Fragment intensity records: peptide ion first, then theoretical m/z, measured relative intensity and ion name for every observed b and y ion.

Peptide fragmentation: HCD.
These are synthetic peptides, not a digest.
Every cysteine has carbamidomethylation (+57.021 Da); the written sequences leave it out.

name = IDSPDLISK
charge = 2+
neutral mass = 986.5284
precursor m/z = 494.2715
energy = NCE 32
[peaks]
229.1183=999 = b2
759.4247=849 = y7
874.4517=709 = y8
672.3926=539 = y6
234.1448=330 = y2
336.7000=300 = y6²⁺
413.2031=300 = b4
347.2289=250 = y3
460.3130=230 = y4
528.2300=210 = b5
575.3399=160 = y5
380.2160=130 = y7²⁺
147.1128=120 = y1
316.1503=110 = b3
641.3141=90 = b6

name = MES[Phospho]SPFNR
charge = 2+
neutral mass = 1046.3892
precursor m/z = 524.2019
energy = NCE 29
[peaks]
533.2831=999 = y4
261.0904=519 = b2
620.3151=509 = y5
787.3134=350 = y6
175.1190=270 = y1
267.1452=270 = y4²⁺
289.1619=160 = y2
428.0887=140 = b3

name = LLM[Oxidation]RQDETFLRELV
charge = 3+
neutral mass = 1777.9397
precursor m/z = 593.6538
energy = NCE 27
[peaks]
776.8931=999 = y12²⁺
629.3981=430 = y5
774.8956=420 = b12²⁺
831.4376=420 = b13²⁺
833.4351=420 = y13²⁺
776.4665=390 = y6
877.5142=330 = y7
227.1754=300 = b2
451.7237=190 = b7²⁺
516.3140=180 = y4
502.2475=170 = b8²⁺
118.0863=160 = y1
387.2024=110 = b6²⁺
902.4400=110 = b7
1003.4877=100 = b8
703.3754=90 = y11²⁺
1006.5568=80 = y8
388.7369=60 = y6²⁺
231.1703=50 = y2
575.7817=40 = b9²⁺
710.3743=40 = b11²⁺
1121.5837=30 = y9

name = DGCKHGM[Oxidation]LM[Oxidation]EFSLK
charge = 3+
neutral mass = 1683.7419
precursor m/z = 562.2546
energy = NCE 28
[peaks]
147.1128=999 = y1
623.3399=409 = y5
713.2834=363 = b12²⁺
676.8387=341 = y11²⁺
770.3753=341 = y6
494.2973=318 = y4
756.8540=318 = y12²⁺
401.6522=295 = b7²⁺
612.7912=250 = y10²⁺
883.4594=250 = y7
260.1969=227 = y2
596.2332=227 = b10²⁺
669.7674=227 = b11²⁺
769.8254=227 = b13²⁺
333.0863=204 = b3
458.1942=204 = b8²⁺
544.2618=204 = y9²⁺
328.1345=182 = b6²⁺
785.3647=182 = y13²⁺
347.2289=159 = y3
442.2333=136 = y7²⁺
173.0557=114 = b2
299.6237=114 = b5²⁺
531.7119=91 = b9²⁺
598.2402=91 = b5
1087.5162=68 = y9

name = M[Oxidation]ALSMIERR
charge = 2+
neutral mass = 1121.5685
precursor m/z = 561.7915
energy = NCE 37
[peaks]
175.1190=999 = y1
331.2201=599 = y2
219.0798=250 = b2
488.2738=210 = y8²⁺
452.7553=180 = y7²⁺
791.4193=180 = y6
332.1638=120 = b3
573.3467=110 = y4
396.2133=90 = y6²⁺
460.2627=80 = y3
904.5033=80 = y7
704.3872=70 = y5
352.6972=40 = y5²⁺
287.1770=30 = y4²⁺
948.4641=30 = b8
419.1959=20 = b4
550.2364=20 = b5

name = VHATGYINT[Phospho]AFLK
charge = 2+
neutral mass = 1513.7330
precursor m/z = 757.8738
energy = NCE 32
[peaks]
237.1346=999 = b2
308.1717=350 = b3
1278.6130=280 = y11
147.1128=200 = y1
260.1969=180 = y2
1207.5759=130 = y10
407.2653=120 = y3
478.3024=120 = y4
1106.5282=120 = y9
742.3882=110 = b7
409.2194=80 = b4
629.3042=80 = b6

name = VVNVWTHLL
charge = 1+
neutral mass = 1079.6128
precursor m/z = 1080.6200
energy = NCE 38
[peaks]
313.1870=999 = b3
199.1441=320 = b2
412.2554=230 = b4
382.2449=180 = y3
699.3824=80 = b6
598.3348=70 = b5
483.2926=40 = y4
836.4413=30 = b7
245.1860=20 = y2
669.3719=20 = y5
132.1019=10 = y1